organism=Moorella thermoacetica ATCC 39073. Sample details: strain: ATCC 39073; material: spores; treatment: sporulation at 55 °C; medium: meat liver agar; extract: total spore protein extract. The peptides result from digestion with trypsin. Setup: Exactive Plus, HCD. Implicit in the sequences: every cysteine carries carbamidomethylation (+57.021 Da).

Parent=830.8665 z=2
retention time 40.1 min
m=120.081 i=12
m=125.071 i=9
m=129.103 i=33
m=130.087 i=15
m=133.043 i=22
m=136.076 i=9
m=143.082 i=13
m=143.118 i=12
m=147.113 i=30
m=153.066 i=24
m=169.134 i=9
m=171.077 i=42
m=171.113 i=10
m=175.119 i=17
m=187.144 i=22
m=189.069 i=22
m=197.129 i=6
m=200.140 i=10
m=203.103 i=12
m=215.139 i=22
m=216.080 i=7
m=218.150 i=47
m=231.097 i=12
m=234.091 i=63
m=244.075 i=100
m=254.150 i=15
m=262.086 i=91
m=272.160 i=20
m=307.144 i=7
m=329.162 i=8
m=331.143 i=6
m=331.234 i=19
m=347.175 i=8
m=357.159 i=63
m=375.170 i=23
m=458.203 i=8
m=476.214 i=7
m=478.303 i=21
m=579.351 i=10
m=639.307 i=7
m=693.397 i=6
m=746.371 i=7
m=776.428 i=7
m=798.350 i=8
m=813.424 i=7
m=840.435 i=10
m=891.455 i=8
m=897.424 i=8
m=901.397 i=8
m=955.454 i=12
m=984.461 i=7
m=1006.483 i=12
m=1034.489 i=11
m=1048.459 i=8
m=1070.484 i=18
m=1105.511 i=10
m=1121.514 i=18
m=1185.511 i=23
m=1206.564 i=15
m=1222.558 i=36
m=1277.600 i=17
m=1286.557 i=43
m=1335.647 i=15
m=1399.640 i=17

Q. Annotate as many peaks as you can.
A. 147.113 (y1 +K) | 218.150 (y2 +A) | 331.234 (y3 +I) | 478.303 (y4 +F) | 579.351 (y5 +T) | 693.397 (y6 +N) | 840.435 (y7 +M(ox)) | 955.454 (y8 +D) | 1070.484 (y9 +D) | 1185.511 (y10 +D) | 1286.557 (y11 +T) | 1399.640 (y12 +I) | 262.086 (b2 +CT) | 375.170 (b3 +I) | 476.214 (b4 +T) | 129.103 (y1-H2O) | 130.087 (y1-NH3) | 200.140 (y2-H2O) | 776.428 (y7-CH4SO) | 891.455 (y8-CH4SO) | 1006.483 (y9-CH4SO) | 1121.514 (y10-CH4SO) | 1222.558 (y11-CH4SO) | 1335.647 (y12-CH4SO) | 244.075 (b2-H2O) | 357.159 (b3-H2O) | 458.203 (b4-H2O) | 133.043 (a1) | 234.091 (a2) | 347.175 (a3) | 187.144 (int(TI-CO)) | 197.129 (int(TI-H2O)) | 215.139 (int(TI)) | 120.081 (immonium F)

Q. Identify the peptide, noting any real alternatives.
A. CTITDDDM(ox)NTFIAK
Match probability: 99%
Competing matches: none
Likely also present: GITIATAHVEYETEK, 2+, precursor 831.42. Ions: 171.113 (b2) | 272.160 (b3) | 798.350 (y6) | 897.424 (y7) | 1105.511 (y9) | 1206.564 (y10) | 1277.600 (y11)